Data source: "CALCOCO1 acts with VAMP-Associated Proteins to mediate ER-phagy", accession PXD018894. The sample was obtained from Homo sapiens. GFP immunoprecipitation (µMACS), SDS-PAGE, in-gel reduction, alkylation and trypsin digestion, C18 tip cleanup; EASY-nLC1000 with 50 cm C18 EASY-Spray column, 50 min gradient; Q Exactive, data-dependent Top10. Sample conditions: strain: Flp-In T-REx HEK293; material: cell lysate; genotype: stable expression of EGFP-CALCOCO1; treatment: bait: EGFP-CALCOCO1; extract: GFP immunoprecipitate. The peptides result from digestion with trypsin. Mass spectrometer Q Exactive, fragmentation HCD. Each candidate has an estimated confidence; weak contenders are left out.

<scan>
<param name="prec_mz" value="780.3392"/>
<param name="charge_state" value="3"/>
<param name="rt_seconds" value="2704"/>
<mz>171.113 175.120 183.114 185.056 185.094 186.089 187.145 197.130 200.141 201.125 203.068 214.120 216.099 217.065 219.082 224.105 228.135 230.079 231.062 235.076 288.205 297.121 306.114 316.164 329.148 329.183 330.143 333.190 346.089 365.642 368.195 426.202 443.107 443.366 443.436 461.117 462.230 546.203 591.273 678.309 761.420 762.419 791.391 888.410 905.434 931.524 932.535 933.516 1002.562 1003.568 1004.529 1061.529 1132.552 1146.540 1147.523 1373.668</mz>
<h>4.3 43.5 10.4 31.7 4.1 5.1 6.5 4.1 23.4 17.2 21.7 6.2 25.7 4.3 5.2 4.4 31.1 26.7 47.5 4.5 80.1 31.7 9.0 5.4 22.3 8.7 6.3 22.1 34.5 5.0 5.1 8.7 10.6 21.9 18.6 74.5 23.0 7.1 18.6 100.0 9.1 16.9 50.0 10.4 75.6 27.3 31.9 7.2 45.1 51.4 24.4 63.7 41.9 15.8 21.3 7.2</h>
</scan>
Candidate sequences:
  DDDDINDVASM(+15.99)AGVNLSEESAR (confidence 99%)
Mods: oxidation on M11; Formula: C91H147N27O43S; Calculated monoisotopic mass: 2337.9867 Da; Precursor mass error: +3.9 ppm; Matched intensity: 61%; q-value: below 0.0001; From protein: Transcription initiation factor TFIID subunit 4 (TAF4, O00268); Location: 830-851; Order taken from the database: I5-M11, G13-V14, S20-A21
Peak assignments: 171.113 is internal VA; 175.120 is y1; 183.114 is internal LS-H2O; 200.141 is internal IN-CO; 201.125 is internal LS; 203.068 is a2; 214.120 is internal VN; 217.065 is internal SM(+15.99)-H2O; 219.082 is internal M(+15.99)A; 228.135 is internal IN; 230.079 is internal ND; 231.062 is b2; 235.076 is internal SM(+15.99); 306.114 is internal ASM(+15.99); 316.164 is y3-NH3; 329.148 is internal NDV; 333.190 is y3; 346.089 is b3; 443.107 is b4-H2O; 461.117 is b4; 462.230 is y4; 591.273 is y5; 678.309 is y6; 791.391 is y7; 888.410 is y8-NH3; 905.434 is y8; 1061.529 is y10; 1132.552 is y11; 1373.668 is y14-CH4SO